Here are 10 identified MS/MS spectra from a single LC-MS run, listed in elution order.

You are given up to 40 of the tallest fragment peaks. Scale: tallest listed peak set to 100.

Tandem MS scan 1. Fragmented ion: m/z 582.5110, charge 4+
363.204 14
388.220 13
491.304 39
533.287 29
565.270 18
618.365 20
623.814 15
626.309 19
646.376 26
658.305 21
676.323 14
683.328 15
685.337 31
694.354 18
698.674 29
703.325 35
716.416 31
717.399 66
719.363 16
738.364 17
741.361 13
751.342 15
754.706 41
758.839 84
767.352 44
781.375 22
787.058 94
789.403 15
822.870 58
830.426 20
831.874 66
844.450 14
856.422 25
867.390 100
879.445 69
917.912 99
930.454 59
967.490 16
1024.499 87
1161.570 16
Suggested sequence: GSGGSFTAEQDEHGHEDVVSGPK, probable, 90%
Mods: none | Molecular formula: C96H143N29O39 | Bonds covered: 10 of 22 | From protein: Family A protein (TGRH88_065700, A0A7J6JXZ2)
Identified fragments: 867.390 -> y16^2+ | 917.912 -> y17^2+ | 1024.499 -> y10 | 758.839 -> y14-NH3^2+ | 831.874 -> y15^2+ | 822.870 -> y15-H2O^2+ | 767.352 -> y14^2+ | 703.325 -> y13^2+ | 830.426 -> y8 | 967.490 -> y9 | 1161.570 -> y11 | 388.220 -> y4

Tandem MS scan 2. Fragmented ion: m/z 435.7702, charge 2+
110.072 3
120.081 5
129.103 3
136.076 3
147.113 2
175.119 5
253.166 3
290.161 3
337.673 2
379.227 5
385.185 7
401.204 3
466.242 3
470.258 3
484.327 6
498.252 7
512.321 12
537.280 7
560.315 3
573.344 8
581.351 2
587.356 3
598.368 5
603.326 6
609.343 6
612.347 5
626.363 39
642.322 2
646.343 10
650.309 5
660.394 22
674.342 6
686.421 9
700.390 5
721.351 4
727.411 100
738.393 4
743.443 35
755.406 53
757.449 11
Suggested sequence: LPSEALIK, probable, 90%
Mods: none | Molecular formula: C40H71N9O12 | Bonds covered: 4 of 7 | From protein: phosphatidate phosphatase (BN1205_024900, A0A0F7V1Z0)
Identified fragments: 660.394 -> y6 | 757.449 -> y7 | 498.252 -> b5 | 379.227 -> y7^2+ | 129.103 -> y1-H2O | 147.113 -> y1

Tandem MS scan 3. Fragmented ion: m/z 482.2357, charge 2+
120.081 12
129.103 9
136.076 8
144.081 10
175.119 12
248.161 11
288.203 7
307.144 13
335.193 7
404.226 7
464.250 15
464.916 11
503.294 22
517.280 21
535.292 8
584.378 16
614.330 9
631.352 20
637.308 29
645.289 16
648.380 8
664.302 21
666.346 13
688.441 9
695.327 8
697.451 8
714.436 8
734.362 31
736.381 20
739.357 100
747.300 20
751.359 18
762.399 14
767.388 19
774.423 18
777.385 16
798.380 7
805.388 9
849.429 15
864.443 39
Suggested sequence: WLDLEC[Carbamidomethyl]K, probable, 90%
Mods: carbamidomethylation on C6 | Molecular formula: C43H66N10O13S | Bonds covered: 3 of 6 | From protein: Uncharacterized protein (BN1205_049070, B9QNT6)
Identified fragments: 664.302 -> y5 | 777.385 -> y6 | 307.144 -> y2 | 129.103 -> y1-H2O

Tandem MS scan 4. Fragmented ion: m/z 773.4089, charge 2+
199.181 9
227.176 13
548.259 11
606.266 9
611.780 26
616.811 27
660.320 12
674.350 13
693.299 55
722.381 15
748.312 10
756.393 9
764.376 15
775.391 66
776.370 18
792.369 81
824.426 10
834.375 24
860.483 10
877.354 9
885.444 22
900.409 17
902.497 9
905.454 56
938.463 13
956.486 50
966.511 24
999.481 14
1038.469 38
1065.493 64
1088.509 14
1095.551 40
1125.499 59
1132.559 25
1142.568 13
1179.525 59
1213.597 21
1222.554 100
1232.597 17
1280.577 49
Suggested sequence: LTVHEAAYAWAVSK, secure, 99%
Mods: none | Molecular formula: C72H108N18O20 | Bonds covered: 8 of 13
Identified fragments: 956.486 -> b9 | 1095.551 -> y10 | 616.811 -> y11^2+ | 966.511 -> y9 | 885.444 -> b8 | 1213.597 -> b11 | 1232.597 -> y11 | 722.381 -> b7 | 938.463 -> b9-H2O | 1142.568 -> b10 | 824.426 -> y7

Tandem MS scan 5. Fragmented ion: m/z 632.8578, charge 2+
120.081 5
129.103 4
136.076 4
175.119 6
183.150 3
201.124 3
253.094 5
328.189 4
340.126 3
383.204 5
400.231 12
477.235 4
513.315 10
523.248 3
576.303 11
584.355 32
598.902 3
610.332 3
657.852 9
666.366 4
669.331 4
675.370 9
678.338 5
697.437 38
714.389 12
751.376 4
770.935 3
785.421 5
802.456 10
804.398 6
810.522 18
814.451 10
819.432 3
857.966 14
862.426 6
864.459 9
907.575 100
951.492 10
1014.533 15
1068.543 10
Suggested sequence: DAGNPLLALPGAR, secure, 99%
Mods: none | Molecular formula: C55H93N17O17 | Bonds covered: 7 of 12 | From protein: Transcription factor/nuclear export subunit 2 (BN1205_018210, V4Z7M7)
Identified fragments: 907.575 -> y9 | 697.437 -> y7 | 584.355 -> y6 | 810.522 -> y8 | 400.231 -> y4 | 513.315 -> y5 | 175.119 -> y1 | 383.204 -> y4-NH3 | 340.126 -> b4-H2O

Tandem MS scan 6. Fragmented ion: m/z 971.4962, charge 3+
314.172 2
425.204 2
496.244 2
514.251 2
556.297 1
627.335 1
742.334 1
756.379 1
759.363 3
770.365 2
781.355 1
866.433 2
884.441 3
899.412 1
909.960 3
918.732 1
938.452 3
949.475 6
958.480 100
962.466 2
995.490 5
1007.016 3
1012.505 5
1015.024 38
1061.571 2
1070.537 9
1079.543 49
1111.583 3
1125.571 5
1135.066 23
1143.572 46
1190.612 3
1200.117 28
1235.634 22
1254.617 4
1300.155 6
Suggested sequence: EALEALQEIPSYQTVEVPRPQEETR, secure, 99%
Mods: none | Molecular formula: C126H202N34O45 | Bonds covered: 11 of 24 | From protein: Putative transmembrane protein (BN1205_049183, V4YUF5)
Identified fragments: 958.480 -> y16^2+ | 1079.543 -> y18^2+ | 1143.572 -> y19^2+ | 1015.024 -> y17^2+ | 1200.117 -> y20^2+ | 1135.066 -> y19-NH3^2+ | 1235.634 -> y21^2+ | 1070.537 -> y18-H2O^2+ | 949.475 -> y16-H2O^2+ | 1300.155 -> y22^2+ | 995.490 -> y8-NH3 | 884.441 -> b8 | 759.363 -> y6 | 909.960 -> y15^2+ | 1111.583 -> y9 | 866.433 -> y14^2+ | 496.244 -> b5-H2O | 514.251 -> b5 | 314.172 -> b3 | 425.204 -> b4-H2O | 627.335 -> b6 | 556.297 -> y9^2+ | 742.334 -> y6-NH3

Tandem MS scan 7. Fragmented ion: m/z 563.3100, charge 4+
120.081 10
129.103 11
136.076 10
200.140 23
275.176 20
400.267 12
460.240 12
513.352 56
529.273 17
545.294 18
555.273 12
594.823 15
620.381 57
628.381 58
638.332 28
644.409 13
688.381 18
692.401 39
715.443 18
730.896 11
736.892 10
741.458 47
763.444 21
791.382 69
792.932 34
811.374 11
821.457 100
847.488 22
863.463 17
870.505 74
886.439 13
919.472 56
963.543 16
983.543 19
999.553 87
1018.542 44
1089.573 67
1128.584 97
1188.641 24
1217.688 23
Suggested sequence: NTISHLPLWVAVKDEASLEK, probable, 90%
Mods: none | Molecular formula: C102H164N26O31 | Bonds covered: 6 of 19 | From protein: DnaK family domain containing protein (BN1205_012935, A0A125YRM9)
Identified fragments: 791.382 -> y7 | 1089.573 -> y10 | 919.472 -> y8 | 1018.542 -> y9 | 792.932 -> y14^2+ | 1188.641 -> y11 | 545.294 -> y10^2+ | 594.823 -> y11^2+ | 460.240 -> y8^2+ | 129.103 -> y1-H2O
Another precursor seems to contribute: NLALFEEELDIRPK/3 at m/z 562.97, with 400.267 -> y3 | 513.352 -> y4 | 628.381 -> y5 | 741.458 -> y6 | 870.505 -> y7 | 1128.584 -> y9

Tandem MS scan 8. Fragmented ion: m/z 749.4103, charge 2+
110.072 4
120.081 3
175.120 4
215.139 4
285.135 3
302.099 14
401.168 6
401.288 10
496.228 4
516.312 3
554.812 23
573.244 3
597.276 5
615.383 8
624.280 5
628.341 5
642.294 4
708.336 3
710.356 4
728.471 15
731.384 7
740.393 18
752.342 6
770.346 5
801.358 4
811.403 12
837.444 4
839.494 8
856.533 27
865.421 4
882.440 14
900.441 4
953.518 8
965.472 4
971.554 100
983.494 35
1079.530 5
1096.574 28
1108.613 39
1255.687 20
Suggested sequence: ELFHDQIVDLLR, secure, 99%
Mods: none | Molecular formula: C68H108N18O20 | Bonds covered: 9 of 11 | From protein: ThiF family protein (BN1205_095620, A0A125YS80)
Identified fragments: 971.554 -> y8 | 1108.613 -> y9 | 856.533 -> y7 | 554.812 -> y9^2+ | 1255.687 -> y10 | 740.393 -> parent-H2O^2+ | 728.471 -> y6 | 401.288 -> y3 | 839.494 -> y7-NH3 | 615.383 -> y5 | 752.342 -> b6-H2O | 770.346 -> b6 | 624.280 -> b5-H2O | 628.341 -> y10^2+ | 1079.530 -> b9-H2O | 965.472 -> b8-NH3 | 642.294 -> b5 | 865.421 -> b7-H2O | 215.139 -> a2 | 110.072 -> imm. H | 175.120 -> y1 | 120.081 -> imm. F | 516.312 -> y4 | 285.135 -> int(FH)

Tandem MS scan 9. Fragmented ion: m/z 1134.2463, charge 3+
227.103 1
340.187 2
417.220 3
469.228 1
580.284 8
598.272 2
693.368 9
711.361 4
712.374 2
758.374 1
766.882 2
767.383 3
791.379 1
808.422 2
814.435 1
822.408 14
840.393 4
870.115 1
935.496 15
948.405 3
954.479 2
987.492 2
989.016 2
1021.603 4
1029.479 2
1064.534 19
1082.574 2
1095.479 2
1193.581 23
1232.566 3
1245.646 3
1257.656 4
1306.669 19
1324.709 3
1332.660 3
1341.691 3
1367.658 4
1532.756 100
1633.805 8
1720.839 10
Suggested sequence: LALNANDIEKIENLESTPELEELELYQNR, secure, 99%
Mods: none | Molecular formula: C147H238N38O54 | Bonds covered: 13 of 28
Identified fragments: 1532.756 -> y12 | 1193.581 -> y9 | 1064.534 -> y8 | 1306.669 -> y10 | 935.496 -> y7 | 822.408 -> y6 | 1720.839 -> y14 | 693.368 -> y5 | 1633.805 -> y13 | 580.284 -> y4 | 711.361 -> b13-NH3^2+ | 767.383 -> y12^2+ M+1 | 1324.709 -> b12 | 417.220 -> y3 | 808.422 -> b8-NH3 | 1082.574 -> b10 | 598.272 -> int(PELEE) | 766.882 -> y12^2+ | 340.187 -> int(PEL) | 469.228 -> int(PELE) | 227.103 -> int(PE) | 758.374 -> y12-NH3^2+

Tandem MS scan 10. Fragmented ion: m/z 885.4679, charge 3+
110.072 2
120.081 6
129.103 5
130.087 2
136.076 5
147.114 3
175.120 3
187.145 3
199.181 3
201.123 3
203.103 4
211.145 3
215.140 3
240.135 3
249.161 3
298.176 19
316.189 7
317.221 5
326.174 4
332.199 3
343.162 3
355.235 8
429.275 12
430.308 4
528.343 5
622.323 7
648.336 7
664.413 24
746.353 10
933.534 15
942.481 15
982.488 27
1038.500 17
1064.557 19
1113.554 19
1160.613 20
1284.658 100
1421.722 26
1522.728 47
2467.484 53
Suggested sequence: TTILVYLNDVTHGGETEFPHLGLK, probable, 90%
Mods: none | Molecular formula: C121H188N30O37 | Bonds covered: 11 of 23 | From protein: 2OG-Fe(II) oxygenase family protein (BN1205_084230, V4ZFB1)
Identified fragments: 1284.658 -> y12 | 982.488 -> y18^2+ | 1421.722 -> y13 | 664.413 -> y6 | 1113.554 -> y20^2+ | 298.176 -> b3-H2O | 429.275 -> b4 | 316.189 -> b3 | 120.081 -> imm. F | 317.221 -> y3 | 136.076 -> imm. Y | 528.343 -> b5 | 129.103 -> y1-H2O | 430.308 -> y4 | 203.103 -> b2 | 147.114 -> y1 | 215.140 -> int(TI) | 343.162 -> int(LND) | 201.123 -> int(VT) | 187.145 -> int(TI-CO) | 110.072 -> imm. H | 130.087 -> y1-NH3

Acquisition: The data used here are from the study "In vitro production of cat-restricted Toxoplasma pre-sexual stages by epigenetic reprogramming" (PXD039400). The study covers Homo sapiens and Toxoplasma gondii RH. The sample: strain: RH AP2XII-1 mAID / AP2XI-2 mAID; material: infected human foreskin fibroblast cells; genotype: AP2XII-1 and AP2XI-2 conditional double knockdown (auxin-inducible degron); treatment: indole-3-acetic acid (AP2 depletion); time: 48 h; medium: DMEM with 10% fetal bovine serum. Digestion was done with trypsin. The data come from Q Exactive HF.